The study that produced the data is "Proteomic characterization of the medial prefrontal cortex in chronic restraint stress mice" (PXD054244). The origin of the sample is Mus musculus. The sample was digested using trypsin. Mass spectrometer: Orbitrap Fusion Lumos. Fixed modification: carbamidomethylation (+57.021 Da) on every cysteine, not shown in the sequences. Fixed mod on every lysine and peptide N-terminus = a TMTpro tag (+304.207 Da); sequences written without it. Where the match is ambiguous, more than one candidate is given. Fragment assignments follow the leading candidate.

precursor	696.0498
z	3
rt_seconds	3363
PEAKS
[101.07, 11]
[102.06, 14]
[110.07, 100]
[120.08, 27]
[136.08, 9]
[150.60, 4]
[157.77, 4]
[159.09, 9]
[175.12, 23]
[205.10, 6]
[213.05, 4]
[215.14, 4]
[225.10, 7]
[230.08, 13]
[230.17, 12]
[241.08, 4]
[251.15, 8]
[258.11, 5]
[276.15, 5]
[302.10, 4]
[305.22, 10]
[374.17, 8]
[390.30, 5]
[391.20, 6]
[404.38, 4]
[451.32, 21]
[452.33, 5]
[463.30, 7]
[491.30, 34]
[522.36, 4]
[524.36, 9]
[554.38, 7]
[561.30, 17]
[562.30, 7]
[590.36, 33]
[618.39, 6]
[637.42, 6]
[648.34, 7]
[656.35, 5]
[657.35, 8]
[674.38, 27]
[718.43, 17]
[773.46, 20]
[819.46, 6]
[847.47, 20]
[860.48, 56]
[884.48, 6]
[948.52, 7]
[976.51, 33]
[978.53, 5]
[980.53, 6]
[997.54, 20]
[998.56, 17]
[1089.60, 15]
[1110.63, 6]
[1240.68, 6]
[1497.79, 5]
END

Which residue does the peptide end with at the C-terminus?
It is arginine (R).

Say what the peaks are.
175.12: y1 +R | 391.20: y3 +SE | 561.30: y5 +GL | 674.38: y6 +L | 773.46: y7 +V | 860.48: y8 +S | 997.54: y9 +H | 1110.63: y10 +L | 491.30: b1 +W | 590.36: b2 +V | 718.43: b3 +Q | 847.47: b4 +E | 976.51: b5 +E | 1089.60: b6 +L | 657.35: b8(2+) +HS | 374.17: y3-NH3 | 980.53: y9-NH3 | 648.34: b8-H2O(2+) | 463.30: a1 | 948.52: a5 | 225.10: internal-HS | 251.15: internal-LH | 258.11: internal-QE | 101.07: imm(Q) | 102.06: imm(E) | 110.07: imm(H) | 159.09: imm(W) | 305.22: tag ion

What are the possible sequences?
WVQEELHSVLGLSER (near certain)

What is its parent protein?
Pre-mRNA-splicing factor ATP-dependent RNA helicase DHX16 (Dhx16, Q921Y1), residues 10 to 24 (not unique: other genes encoding it, 1).

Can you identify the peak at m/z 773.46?
At m/z 773.46: y7, corresponding to the last 7 residues (VLGLSER), charge 1+.